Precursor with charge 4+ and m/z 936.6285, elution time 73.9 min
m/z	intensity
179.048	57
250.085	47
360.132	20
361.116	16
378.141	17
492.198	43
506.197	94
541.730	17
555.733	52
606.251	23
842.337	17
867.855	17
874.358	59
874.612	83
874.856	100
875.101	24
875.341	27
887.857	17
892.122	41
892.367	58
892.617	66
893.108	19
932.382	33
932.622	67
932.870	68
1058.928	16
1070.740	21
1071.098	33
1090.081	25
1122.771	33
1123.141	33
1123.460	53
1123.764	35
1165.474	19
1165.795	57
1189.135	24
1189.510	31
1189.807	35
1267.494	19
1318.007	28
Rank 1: RC(cam)EC(cam)GPGGHVTC(cam)QEGAAC(cam)GPHEEC(cam)RLEDGVQAC(cam) [60%]
Precursor neutral mass: 3742.485 Da
Fragment assignments:
179.048	57	y1
250.085	47	y2
360.132	20	y3-H2O
361.116	16	y3-NH3
378.141	17	y3
492.198	43	unknown
506.197	94	b9++
541.730	17	unknown
555.733	52	b10++
606.251	23	b11++
842.337	17	unknown
867.855	17	unknown
874.358	59	y8-NH3
874.612	83	unknown
874.856	100	unknown
875.101	24	unknown
875.341	27	unknown
887.857	17	unknown
892.122	41	unknown
892.367	58	unknown
892.617	66	unknown
893.108	19	unknown
932.382	33	precursor-NH3++++
932.622	67	unknown
932.870	68	unknown
1058.928	16	unknown
1070.740	21	b28+++
1071.098	33	unknown
1090.081	25	unknown
1122.771	33	b30+++
1123.141	33	unknown
1123.460	53	unknown
1123.764	35	unknown
1165.474	19	b31+++
1165.795	57	unknown
1189.135	24	b32+++
1189.510	31	y10-H2O
1189.807	35	unknown
1267.494	19	unknown
1318.007	28	unknown

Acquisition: The biological material was derived from Homo sapiens. Sample conditions: material: colorectal tissue, microdissected cells (FFPE); clinical group: adenoma. MS/MS fragmentation: HCD.